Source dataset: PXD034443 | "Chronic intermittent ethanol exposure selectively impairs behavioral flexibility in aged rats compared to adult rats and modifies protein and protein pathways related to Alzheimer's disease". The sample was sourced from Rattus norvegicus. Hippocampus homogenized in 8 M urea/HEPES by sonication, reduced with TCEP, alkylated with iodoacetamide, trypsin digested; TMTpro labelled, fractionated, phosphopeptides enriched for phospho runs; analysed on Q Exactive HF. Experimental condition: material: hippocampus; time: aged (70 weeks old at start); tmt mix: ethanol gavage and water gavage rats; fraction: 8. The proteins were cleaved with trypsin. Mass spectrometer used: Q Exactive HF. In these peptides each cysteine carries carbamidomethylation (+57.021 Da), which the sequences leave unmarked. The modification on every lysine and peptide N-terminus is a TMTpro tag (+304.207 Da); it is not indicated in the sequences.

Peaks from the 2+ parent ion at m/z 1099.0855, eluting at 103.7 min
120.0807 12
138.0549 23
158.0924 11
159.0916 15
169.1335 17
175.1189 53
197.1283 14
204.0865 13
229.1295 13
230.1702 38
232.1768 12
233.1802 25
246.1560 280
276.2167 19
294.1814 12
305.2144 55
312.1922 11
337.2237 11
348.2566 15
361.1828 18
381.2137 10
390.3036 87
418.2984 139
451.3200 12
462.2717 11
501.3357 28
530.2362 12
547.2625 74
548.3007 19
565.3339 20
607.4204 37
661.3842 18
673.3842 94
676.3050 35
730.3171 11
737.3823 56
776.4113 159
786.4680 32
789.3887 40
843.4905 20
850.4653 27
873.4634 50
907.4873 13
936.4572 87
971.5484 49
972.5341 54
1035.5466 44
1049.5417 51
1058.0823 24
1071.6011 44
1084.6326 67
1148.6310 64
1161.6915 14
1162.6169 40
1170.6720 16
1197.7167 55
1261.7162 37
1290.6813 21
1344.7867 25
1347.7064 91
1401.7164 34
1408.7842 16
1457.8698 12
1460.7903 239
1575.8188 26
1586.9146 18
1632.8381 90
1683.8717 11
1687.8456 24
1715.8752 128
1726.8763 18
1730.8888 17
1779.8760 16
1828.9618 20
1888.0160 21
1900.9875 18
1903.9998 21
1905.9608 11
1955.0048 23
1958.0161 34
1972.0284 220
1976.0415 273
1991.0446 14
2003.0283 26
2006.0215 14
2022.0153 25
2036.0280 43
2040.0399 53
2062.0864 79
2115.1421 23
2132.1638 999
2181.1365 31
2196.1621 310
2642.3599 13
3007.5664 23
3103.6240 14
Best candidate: LM(ox)GDLGQLIFLEWDAR, 99%
Elemental formula: C94[13C]7H158N22[15N]2O28S | Calculated monoisotopic mass: 2196.1574 Da | Precursor error: -0.4 ppm | Explained intensity: 43% | Bond coverage: 15 of 15 | Neutral mass: 2196.156 Da
Peak identities:
immonium F: 120.0807
y1-NH3: 158.0924
immonium W: 159.0916
y1: 175.1189
y2-NH3: 229.1295
y2: 246.1560
intact tag: 305.2144
y3: 361.1828
a1: 390.3036
b1: 418.2984
b2-CH4SO: 501.3357
y4-NH3: 530.2362
y4: 547.2625
b2: 565.3339
b4-CH4SO: 673.3842
y5: 676.3050
b4: 737.3823
b5-CH4SO: 786.4680
y6: 789.3887
b6-CH4SO: 843.4905
b5: 850.4653
b6: 907.4873
y7: 936.4572
b7-CH4SO: 971.5484
b7: 1035.5466
y8: 1049.5417
b8-CH4SO: 1084.6326
b8: 1148.6310
y9: 1162.6169
b9-CH4SO: 1197.7167
b9: 1261.7162
y10: 1290.6813
b10-CH4SO: 1344.7867
y11: 1347.7064
b10: 1408.7842
b11-CH4SO: 1457.8698
y12: 1460.7903
y13: 1575.8188
b12-CH4SO: 1586.9146
y14: 1632.8381
y15-CH4SO: 1715.8752
y15: 1779.8760
b14-CH4SO: 1888.0160
b15-NH3: 2006.0215